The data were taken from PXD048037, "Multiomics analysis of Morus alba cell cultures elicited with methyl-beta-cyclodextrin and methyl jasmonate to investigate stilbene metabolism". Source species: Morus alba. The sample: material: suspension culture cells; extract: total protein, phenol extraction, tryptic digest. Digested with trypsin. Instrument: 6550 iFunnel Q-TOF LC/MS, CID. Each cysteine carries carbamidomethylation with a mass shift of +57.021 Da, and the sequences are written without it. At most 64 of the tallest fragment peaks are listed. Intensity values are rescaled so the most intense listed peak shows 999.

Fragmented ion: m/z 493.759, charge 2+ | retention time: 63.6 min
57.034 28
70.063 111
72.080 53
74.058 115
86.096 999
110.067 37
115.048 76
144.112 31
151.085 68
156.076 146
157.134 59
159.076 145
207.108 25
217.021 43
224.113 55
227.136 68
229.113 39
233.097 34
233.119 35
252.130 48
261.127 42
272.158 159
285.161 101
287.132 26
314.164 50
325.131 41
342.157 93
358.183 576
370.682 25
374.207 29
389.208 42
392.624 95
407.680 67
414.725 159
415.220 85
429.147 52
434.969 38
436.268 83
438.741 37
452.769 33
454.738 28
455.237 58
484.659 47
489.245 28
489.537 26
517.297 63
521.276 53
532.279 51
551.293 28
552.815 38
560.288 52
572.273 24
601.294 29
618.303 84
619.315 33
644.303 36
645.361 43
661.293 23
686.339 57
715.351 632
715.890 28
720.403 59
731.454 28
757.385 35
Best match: TGLPYIWH
Probability correct: 0.99
PTMs: none
Monoisotopic mass: 985.5022 Da
Intensity explained: 59%
Observed mass: 985.503 Da
Specificity: one end was not made by the enzyme
Stretches of unproven order: T1-G2
Peak identities:
57.034 28 ?
70.063 111 immonium P
72.080 53 ?
74.058 115 ?
86.096 999 immonium L/I
110.067 37 ?
115.048 76 ?
144.112 31 ?
151.085 68 ?
156.076 146 y1
157.134 59 ?
159.076 145 b2
207.108 25 ?
217.021 43 ?
224.113 55 ?
227.136 68 ?
229.113 39 ?
233.097 34 ?
233.119 35 ?
252.130 48 ?
261.127 42 ?
272.158 159 b3
285.161 101 ?
287.132 26 ?
314.164 50 ?
325.131 41 ?
342.157 93 y2
358.183 576 y5++
370.682 25 ?
374.207 29 internal LPY
389.208 42 ?
392.624 95 ?
407.680 67 ?
414.725 159 y6++
415.220 85 ?
429.147 52 ?
434.969 38 ?
436.268 83 ?
438.741 37 ?
452.769 33 ?
454.738 28 ?
455.237 58 y3
484.659 47 ?
489.245 28 ?
489.537 26 ?
517.297 63 ?
521.276 53 ?
532.279 51 b5
551.293 28 ?
552.815 38 ?
560.288 52 internal PYIW
572.273 24 ?
601.294 29 ?
618.303 84 y4
619.315 33 ?
644.303 36 ?
645.361 43 b6
661.293 23 ?
686.339 57 ?
715.351 632 y5
715.890 28 ?
720.403 59 ?
731.454 28 ?
757.385 35 ?